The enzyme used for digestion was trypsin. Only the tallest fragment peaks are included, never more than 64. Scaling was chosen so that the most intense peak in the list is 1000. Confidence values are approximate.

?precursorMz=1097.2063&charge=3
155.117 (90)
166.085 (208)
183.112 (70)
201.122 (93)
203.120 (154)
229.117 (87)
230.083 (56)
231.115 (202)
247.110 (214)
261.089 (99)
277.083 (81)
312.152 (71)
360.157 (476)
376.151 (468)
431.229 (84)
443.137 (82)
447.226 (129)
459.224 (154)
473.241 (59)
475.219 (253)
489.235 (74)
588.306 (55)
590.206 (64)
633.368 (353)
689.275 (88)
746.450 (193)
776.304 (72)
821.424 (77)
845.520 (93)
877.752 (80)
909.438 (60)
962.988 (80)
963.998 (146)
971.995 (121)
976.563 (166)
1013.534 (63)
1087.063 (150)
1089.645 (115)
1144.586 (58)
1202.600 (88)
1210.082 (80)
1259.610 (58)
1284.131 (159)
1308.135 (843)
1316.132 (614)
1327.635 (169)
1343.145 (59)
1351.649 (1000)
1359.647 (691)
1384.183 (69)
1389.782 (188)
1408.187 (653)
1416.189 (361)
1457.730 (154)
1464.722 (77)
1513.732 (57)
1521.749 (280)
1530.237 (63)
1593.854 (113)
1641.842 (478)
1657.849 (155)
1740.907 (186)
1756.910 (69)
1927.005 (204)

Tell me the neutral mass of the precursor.
It is 3288.597 Da, since (m/z − 1.00728) × 3 gives that value.

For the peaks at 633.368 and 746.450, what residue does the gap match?
The residue mass of leucine or isoleucine (L/I) is 113.084, which matches the gap of 113.082.

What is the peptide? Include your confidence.
1. VM[Oxidation]EVISPDDDFVWVHDYHLMVLPTFLR (prob. 99%)

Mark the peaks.
1351.65: y22 2+; 1308.14: y21 2+; 1408.19: y23 2+; 1641.84: y13; 376.15: b3; 633.37: y5; 475.22: b4; 247.11: b2; 1927.01: y15; 231.12: internal MV; 746.45: y6; 1389.78: y11; 1740.91: y14; 976.56: y8; 1457.73: y24 2+; 203.12: internal MV-CO; 1087.06: y17 2+; 964.00: y15 2+; 447.23: a4; 1089.65: y9; 201.12: internal IS; 845.52: y7; 689.28: internal PDDDFV; 229.12: internal EV; 443.14: internal PDDD; 277.08: internal M[Oxidation]E; 821.42: y13 2+; 489.24: internal M[Oxidation]EVI; 312.15: b3-CH4SO; 183.11: b2-CH4SO; 590.21: internal PDDDF; 1013.53: y16 2+; 1343.15: y22-NH3 2+; 1259.61: y20 2+; 1144.59: y18 2+; 1513.73: y25-NH3 2+; 588.31: b5

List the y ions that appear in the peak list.
y5, y6, y7, y8, y9, y11, y13, y14, y15, y16, y17, y18, y20, y21, y22, y23 and y24.